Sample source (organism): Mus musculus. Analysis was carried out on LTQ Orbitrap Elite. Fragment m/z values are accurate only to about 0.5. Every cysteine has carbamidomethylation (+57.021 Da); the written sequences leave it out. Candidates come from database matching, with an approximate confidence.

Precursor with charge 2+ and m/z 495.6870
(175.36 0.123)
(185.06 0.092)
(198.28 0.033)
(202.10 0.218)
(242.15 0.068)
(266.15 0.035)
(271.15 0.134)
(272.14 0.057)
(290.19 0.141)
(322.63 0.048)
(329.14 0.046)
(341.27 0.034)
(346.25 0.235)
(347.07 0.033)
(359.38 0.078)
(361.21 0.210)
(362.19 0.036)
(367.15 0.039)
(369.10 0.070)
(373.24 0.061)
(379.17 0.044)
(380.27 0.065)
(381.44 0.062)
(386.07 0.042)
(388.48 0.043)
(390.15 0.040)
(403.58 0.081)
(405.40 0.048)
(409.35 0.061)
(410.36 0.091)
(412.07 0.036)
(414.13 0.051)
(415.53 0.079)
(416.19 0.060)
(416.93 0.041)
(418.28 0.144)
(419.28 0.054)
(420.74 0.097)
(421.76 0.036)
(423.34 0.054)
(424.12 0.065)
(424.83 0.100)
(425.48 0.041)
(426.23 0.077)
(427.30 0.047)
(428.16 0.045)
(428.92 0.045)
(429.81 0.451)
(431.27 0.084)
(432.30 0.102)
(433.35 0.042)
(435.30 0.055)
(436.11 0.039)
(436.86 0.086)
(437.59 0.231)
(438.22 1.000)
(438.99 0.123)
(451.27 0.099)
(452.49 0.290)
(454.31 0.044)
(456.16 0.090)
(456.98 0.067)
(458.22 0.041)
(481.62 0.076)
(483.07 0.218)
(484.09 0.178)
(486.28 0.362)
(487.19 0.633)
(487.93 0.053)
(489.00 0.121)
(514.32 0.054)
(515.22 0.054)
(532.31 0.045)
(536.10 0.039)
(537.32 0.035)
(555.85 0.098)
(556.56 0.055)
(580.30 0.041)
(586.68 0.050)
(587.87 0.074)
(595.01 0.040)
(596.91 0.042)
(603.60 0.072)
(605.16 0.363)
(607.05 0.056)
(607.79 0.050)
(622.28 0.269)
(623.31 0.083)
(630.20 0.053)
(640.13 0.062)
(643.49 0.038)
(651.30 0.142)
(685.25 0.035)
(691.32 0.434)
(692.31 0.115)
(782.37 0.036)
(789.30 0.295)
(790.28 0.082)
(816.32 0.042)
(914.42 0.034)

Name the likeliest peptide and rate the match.
SNS[+79.9663]FNADR
Match probability: 99%

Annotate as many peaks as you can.
* 185.06 = b2-NH3
* 202.10 = b2
* 271.15 = b3-H3PO4
* 290.19 = y2
* 346.25 = y6-H3PO4++
* 361.21 = y3
* 362.19 = y3 13C
* 369.10 = b3
* 418.28 = b4-H3PO4
* 419.28 = b4-H3PO4 13C
* 486.28 = prec-H2O++
* 532.31 = b5-H3PO4
* 622.28 = y5
* 623.31 = y5 13C
* 630.20 = b5
* 691.32 = y6-H3PO4
* 692.31 = y6-H3PO4 13C
* 789.30 = y6
* 790.28 = y6 13C
* 816.32 = b7